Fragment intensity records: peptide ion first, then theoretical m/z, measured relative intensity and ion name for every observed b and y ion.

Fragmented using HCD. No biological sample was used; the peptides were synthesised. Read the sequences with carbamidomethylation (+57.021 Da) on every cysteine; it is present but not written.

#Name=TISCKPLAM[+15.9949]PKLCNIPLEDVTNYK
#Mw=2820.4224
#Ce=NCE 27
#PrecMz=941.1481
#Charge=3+
peak_mz|abundance|label
147.1128|13|y1
215.1390|28|b2
302.1711|11|b3
310.1761|15|y2
424.2191|8|y3
462.2017|11|b4
525.2667|15|y4
590.2966|15|b5
624.3351|16|y5
678.8726|15|b12 2+
739.3621|8|y6
815.9093|14|b14 2+
868.4047|7|y7
871.4706|8|b8
872.4514|25|b15 2+
902.4691|13|y15 2+
975.9868|6|y16 2+
1011.5054|6|y17 2+
1018.5060|12|b9
1068.0474|8|y18 2+
1078.5415|100|y9
1099.5546|7|b19 2+
1116.5737|41|y19 2+
1180.6212|8|y20 2+
1304.1526|8|y22 2+
1305.6685|25|y11
1578.7832|6|y13

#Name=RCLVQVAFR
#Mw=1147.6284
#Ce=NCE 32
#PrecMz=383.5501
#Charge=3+
peak_mz|abundance|label
159.0732|1|b2 2+
175.1190|53|y1
197.1159|1|y3 2+
215.6152|3|b3 2+
265.1494|3|b4 2+
317.1390|75|b2
322.1874|26|y2
393.2245|83|y3
430.2231|100|b3
492.2929|80|y4
529.2915|72|b4
620.3515|40|y5
657.3501|30|b5
719.4199|1|y6
756.4185|1|b6

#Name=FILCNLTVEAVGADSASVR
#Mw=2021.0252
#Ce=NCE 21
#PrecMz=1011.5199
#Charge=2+
peak_mz|abundance|label
175.1190|9|y1
261.1598|10|b2
274.1874|2|y2
361.2194|10|y3
374.2438|5|b3
432.2565|3|y4
519.2885|8|y5
534.2745|5|b4
634.3155|15|y6
648.3174|7|b5
705.3526|14|y7
761.4014|26|b6
762.3741|100|y8
824.9016|13|y16 2+
861.4424|35|y9
862.4492|16|b7
881.4436|32|y17 2+
932.4796|41|y10
961.5176|17|b8
1061.5222|76|y11
1090.5602|16|b9
1160.5906|31|y12
1161.5973|24|b10
1260.6656|28|b11
1261.6383|60|y13
1317.6871|6|b12
1374.7223|11|y14
1388.7242|6|b13
1488.7653|13|y15
1503.7512|3|b14
1648.7959|8|y16
1847.9208|3|b18

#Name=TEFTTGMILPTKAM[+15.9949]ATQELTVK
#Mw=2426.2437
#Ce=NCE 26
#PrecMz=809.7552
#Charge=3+
peak_mz|abundance|label
147.1128|16|y1
231.0975|61|b2
378.1660|11|b3
479.2137|7|b4
717.4141|73|y6
773.9291|26|y14 2+
818.4618|7|y7
830.4711|18|y15 2+
895.9914|11|y16 2+
924.5021|53|y17 2+
975.0259|58|y18 2+
1025.5498|73|y19 2+
1099.0840|100|y20 2+
1433.7668|13|y13

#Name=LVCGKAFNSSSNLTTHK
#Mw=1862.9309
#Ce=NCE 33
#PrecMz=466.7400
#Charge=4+
peak_mz|abundance|label
147.1128|39|y1
213.1598|40|b2
284.1717|38|y2
300.1792|8|y5 2+
373.1904|5|b3
385.2194|28|y3
400.7167|7|y7 2+
444.2327|14|y8 2+
486.2671|100|y4
487.7487|9|y9 2+
544.7702|8|y10 2+
551.2667|16|y15 3+
599.3511|35|y5
713.3940|39|y6
746.3812|18|y14 2+
776.4124|7|b7
800.4261|41|y7
826.3965|12|y15 2+
887.4581|23|y8
974.4902|12|y9

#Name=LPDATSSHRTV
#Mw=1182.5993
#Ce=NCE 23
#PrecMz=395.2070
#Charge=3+
peak_mz|abundance|label
110.0706|1|immonium H
118.0863|1|y1
211.1441|2|b2
219.1339|1|y2
256.6506|1|y4 2+
300.1666|1|y5 2+
326.1711|1|b3
343.6826|1|y6 2+
375.2350|2|y3
394.2065|3|y7 2+
397.2082|1|b4
405.1931|1|b8 2+
429.7250|9|y8 2+
487.2385|29|y9 2+
498.2558|1|b5
512.2939|4|y4
535.7649|100|y10 2+
599.3260|3|y5
686.3580|6|y6
787.4057|4|y7
858.4428|3|y8
973.4697|2|y9

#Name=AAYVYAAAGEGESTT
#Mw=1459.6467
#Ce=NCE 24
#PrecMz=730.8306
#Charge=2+
peak_mz|abundance|label
120.0655|29|y1
221.1132|27|y2
306.1448|100|b3
405.2133|83|b4
568.2766|42|b5
639.3137|62|b6
680.2733|46|y7
710.3508|68|b7
751.3104|64|y8
781.3879|47|b8
822.3476|43|y9
893.3847|19|y10
1056.4480|46|y11

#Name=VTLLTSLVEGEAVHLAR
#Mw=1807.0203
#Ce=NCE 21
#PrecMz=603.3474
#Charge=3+
peak_mz|abundance|label
201.1234|36|b2
314.2074|14|b3
427.2915|7|b4
491.2592|4|y9 2+
540.7935|12|y10 2+
597.3355|45|y11 2+
640.8515|39|y12 2+
691.3754|100|y13 2+
747.9174|64|y14 2+
795.4471|5|y7
804.4594|98|y15 2+
852.4686|5|y8
854.9832|28|y16 2+

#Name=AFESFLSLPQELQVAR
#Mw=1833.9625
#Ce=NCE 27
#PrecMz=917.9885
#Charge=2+
peak_mz|abundance|label
175.1190|1|y1
219.1128|5|b2
246.1561|3|y2
345.2245|3|y3
348.1554|3|b3
435.1874|4|b4
470.7642|1|y8 2+
473.2831|3|y4
527.3062|1|y9 2+
582.2559|5|b5
586.3671|2|y5
695.3399|5|b6
700.8984|1|y12 2+
715.4097|2|y6
782.3719|3|b7
843.4683|1|y7
895.4560|2|b8
940.5211|100|y8
1053.6051|16|y9
1140.6372|38|y10
1253.7212|18|y11
1400.7897|4|y12
1487.8217|4|y13
1616.8643|1|y14

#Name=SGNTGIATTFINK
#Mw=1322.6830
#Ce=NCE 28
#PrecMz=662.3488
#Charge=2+
peak_mz|abundance|label
145.0608|7|b2
147.1128|5|y1
259.1037|17|b3
261.1557|24|y2
360.1514|20|b4
362.2054|1|y6 2+
374.2398|11|y3
417.1729|11|b5
521.3082|11|y4
530.2569|11|b6
533.3006|1|y10 2+
590.3220|1|y11 2+
601.2940|3|b7
622.3559|14|y5
702.3417|1|b8
723.4036|31|y6
794.4407|100|y7
907.5247|24|y8
950.4578|1|b10
964.5462|60|y9
1063.5419|1|b11
1065.5939|21|y10
1179.6368|1|y11